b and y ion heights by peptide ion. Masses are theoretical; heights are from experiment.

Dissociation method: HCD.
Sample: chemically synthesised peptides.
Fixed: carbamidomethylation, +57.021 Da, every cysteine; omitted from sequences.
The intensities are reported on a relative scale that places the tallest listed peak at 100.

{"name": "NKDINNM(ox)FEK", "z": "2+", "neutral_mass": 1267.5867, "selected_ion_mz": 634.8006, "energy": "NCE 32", "peaks": [[147.11, 35, "y1"], [243.15, 42, "b2"], [276.16, 18, "y2"], [350.17, 3, "b6²⁺"], [358.17, 55, "b3"], [423.22, 23, "y3"], [423.69, 5, "b7²⁺"], [471.26, 17, "b4"], [570.26, 13, "y4"], [577.78, 43, "y9²⁺"], [585.30, 12, "b5"], [684.30, 20, "y5"], [699.34, 5, "b6"], [798.35, 45, "y6"], [846.38, 5, "b7"], [911.43, 47, "y7"], [993.45, 3, "b8"], [1026.46, 100, "y8"], [1122.49, 5, "b9"]]}

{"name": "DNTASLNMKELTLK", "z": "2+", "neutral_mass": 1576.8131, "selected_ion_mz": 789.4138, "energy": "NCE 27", "peaks": [[147.11, 74, "y1"], [230.08, 96, "b2"], [260.20, 54, "y2"], [331.12, 100, "b3"], [361.24, 53, "y3"], [402.16, 33, "b4"], [474.33, 30, "y4"], [489.19, 22, "b5"], [588.84, 18, "y10²⁺"], [602.28, 5, "b6"], [603.37, 30, "y5"], [624.36, 21, "y11²⁺"], [674.88, 21, "y12²⁺"], [716.32, 7, "b7"], [731.47, 32, "y6"], [731.90, 4, "y13²⁺"], [847.36, 9, "b8"], [862.51, 21, "y7"], [976.55, 49, "y8"], [1089.63, 24, "y9"], [1104.50, 10, "b10"], [1176.67, 53, "y10"], [1217.58, 6, "b11"], [1247.70, 18, "y11"], [1318.63, 6, "b12"]]}

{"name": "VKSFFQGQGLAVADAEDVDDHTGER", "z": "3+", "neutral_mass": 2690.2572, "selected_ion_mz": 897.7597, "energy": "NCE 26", "peaks": [[175.12, 20, "y1"], [228.17, 60, "b2"], [361.18, 30, "y3"], [462.23, 30, "y4"], [464.71, 40, "y8²⁺"], [522.22, 30, "y9²⁺"], [546.80, 30, "b10²⁺"], [582.31, 40, "b11²⁺"], [586.74, 20, "y10²⁺"], [599.29, 60, "y5"], [609.34, 20, "b5"], [622.26, 50, "y11²⁺"], [679.78, 30, "y12²⁺"], [714.32, 20, "y6"], [715.29, 50, "y13²⁺"], [724.88, 30, "b14²⁺"], [737.40, 10, "b6"], [764.83, 40, "y14²⁺"], [800.35, 10, "y15²⁺"], [829.34, 90, "y7"], [882.43, 20, "b17²⁺"], [885.40, 20, "y17²⁺"], [922.48, 30, "b8"], [928.41, 40, "y8"], [949.43, 20, "y18²⁺"], [977.94, 80, "y19²⁺"], [979.50, 20, "b9"], [1041.97, 30, "y20²⁺"], [1043.44, 70, "y9"], [1092.58, 20, "b10"], [1115.52, 70, "b21²⁺"], [1163.62, 50, "b11"], [1172.48, 70, "y10"], [1189.04, 30, "y22²⁺"], [1232.55, 100, "y23²⁺"], [1243.52, 50, "y11"], [1262.69, 30, "b12"], [1333.73, 20, "b13"], [1358.55, 80, "y12"], [1429.58, 90, "y13"], [1528.65, 30, "y14"], [1648.83, 10, "b16"], [1769.79, 10, "y17"]]}

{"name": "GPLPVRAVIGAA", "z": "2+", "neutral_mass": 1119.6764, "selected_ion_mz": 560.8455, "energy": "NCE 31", "peaks": [[155.08, 54, "b2"], [161.09, 13, "y2"], [218.11, 13, "y3"], [268.17, 17, "b3"], [331.20, 5, "y4"], [395.75, 7, "b8²⁺"], [427.27, 8, "y9²⁺"], [452.29, 3, "b9²⁺"], [480.80, 4, "b10²⁺"], [516.32, 3, "b11²⁺"], [657.40, 4, "y7"], [756.47, 3, "y8"], [790.49, 25, "b8"], [853.53, 100, "y9"], [903.58, 33, "b9"], [960.60, 23, "b10"], [966.61, 11, "y10"], [1031.64, 5, "b11"]]}

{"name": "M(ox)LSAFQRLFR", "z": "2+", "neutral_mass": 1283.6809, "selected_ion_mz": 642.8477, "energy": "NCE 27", "peaks": [[175.12, 100, "y1"], [261.13, 35, "b2"], [322.19, 11, "y2"], [348.16, 11, "b3"], [419.20, 6, "b4"], [435.27, 16, "y3"], [469.27, 6, "y7²⁺"], [512.79, 17, "y8²⁺"], [569.33, 20, "y9²⁺"], [866.50, 13, "y6"], [963.51, 6, "b8"], [1024.57, 16, "y8"], [1110.58, 36, "b9"], [1137.65, 28, "y9"]]}

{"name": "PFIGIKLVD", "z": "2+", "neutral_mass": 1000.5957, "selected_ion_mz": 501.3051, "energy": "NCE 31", "peaks": [[245.13, 62, "b2"], [328.71, 5, "b6²⁺"], [346.20, 7, "y3"], [415.23, 23, "b4"], [528.32, 4, "b5"], [587.38, 30, "y5"], [644.40, 5, "y6"], [656.41, 23, "b6"], [757.48, 100, "y7"], [904.55, 73, "y8"]]}

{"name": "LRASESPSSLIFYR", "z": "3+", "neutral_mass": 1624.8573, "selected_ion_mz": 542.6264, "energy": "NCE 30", "peaks": [[175.12, 18, "y1"], [270.19, 3, "b2"], [299.67, 4, "y4²⁺"], [338.18, 13, "y2"], [371.20, 6, "b7²⁺"], [458.23, 6, "b9²⁺"], [485.25, 85, "y3"], [491.77, 12, "y8²⁺"], [514.77, 3, "b10²⁺"], [557.30, 58, "b5"], [598.33, 100, "y4"], [644.34, 69, "b6"], [711.42, 27, "y5"], [798.45, 25, "y6"], [828.42, 11, "b8"], [885.48, 27, "y7"], [915.45, 23, "b9"], [982.54, 6, "y8"], [1028.54, 21, "b10"]]}

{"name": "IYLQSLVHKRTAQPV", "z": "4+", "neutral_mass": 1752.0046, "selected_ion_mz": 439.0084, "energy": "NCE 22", "peaks": [[118.09, 2, "y1"], [215.14, 33, "y2"], [277.15, 37, "b2"], [390.24, 4, "b3"], [455.27, 1, "y12³⁺"], [468.77, 3, "y8²⁺"], [492.96, 24, "y13³⁺"], [513.63, 100, "b13³⁺"], [518.30, 13, "b4"], [545.98, 4, "b14³⁺"], [547.31, 17, "y14³⁺"], [574.85, 2, "y10²⁺"], [605.33, 2, "b5"], [618.36, 19, "y11²⁺"], [682.39, 16, "y12²⁺"], [738.94, 3, "y13²⁺"], [769.94, 5, "b13²⁺"]]}

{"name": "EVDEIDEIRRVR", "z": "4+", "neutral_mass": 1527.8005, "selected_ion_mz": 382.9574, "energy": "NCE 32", "peaks": [[175.12, 34, "y1"], [215.65, 4, "y3²⁺"], [229.12, 9, "b2"], [233.83, 18, "y5³⁺"], [274.19, 8, "y2"], [276.84, 64, "y6³⁺"], [293.70, 4, "y4²⁺"], [315.19, 24, "y7³⁺"], [350.24, 39, "y5²⁺"], [352.88, 51, "y8³⁺"], [395.89, 15, "y9³⁺"], [414.76, 49, "y6²⁺"], [430.29, 2, "y3"], [434.24, 56, "y10³⁺"], [472.28, 100, "y7²⁺"], [528.82, 95, "y8²⁺"], [593.34, 16, "y9²⁺"], [650.85, 9, "y10²⁺"]]}

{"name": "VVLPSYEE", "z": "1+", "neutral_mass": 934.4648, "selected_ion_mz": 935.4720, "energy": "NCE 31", "peaks": [[199.14, 27, "b2"], [277.10, 7, "y2"], [312.23, 4, "b3"], [440.17, 21, "y3"], [527.20, 6, "y4"], [624.25, 100, "y5"], [737.34, 21, "y6"]]}

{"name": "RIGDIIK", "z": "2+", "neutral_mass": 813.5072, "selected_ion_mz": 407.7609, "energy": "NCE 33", "peaks": [[147.11, 26, "y1"], [260.20, 6, "y2"], [373.28, 3, "y3"], [442.24, 100, "b4"], [555.32, 56, "b5"], [668.41, 13, "b6"]]}

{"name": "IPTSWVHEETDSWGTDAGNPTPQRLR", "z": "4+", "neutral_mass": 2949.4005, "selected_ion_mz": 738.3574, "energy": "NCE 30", "peaks": [[175.12, 10, "y1"], [211.14, 12, "b2"], [312.19, 1, "b3"], [434.26, 3, "y7²⁺"], [442.57, 2, "y12³⁺"], [519.79, 8, "y9²⁺"], [540.26, 5, "b9²⁺"], [555.31, 49, "y10²⁺"], [590.79, 2, "b10²⁺"], [612.83, 18, "y11²⁺"], [648.30, 6, "b11²⁺"], [663.35, 23, "y12²⁺"], [684.37, 5, "b6"], [691.86, 100, "y13²⁺"], [756.35, 20, "y20³⁺"], [784.90, 25, "y14²⁺"], [789.38, 7, "y21³⁺"], [821.43, 6, "b7"], [828.42, 37, "y15²⁺"], [851.40, 8, "y22³⁺"], [880.41, 23, "y23³⁺"], [885.93, 20, "y16²⁺"], [914.10, 40, "y24³⁺"], [936.45, 21, "y17²⁺"], [946.45, 38, "y25³⁺"], [1000.97, 21, "y18²⁺"], [1065.50, 20, "y19²⁺"], [1134.03, 26, "y20²⁺"], [1183.56, 8, "y21²⁺"]]}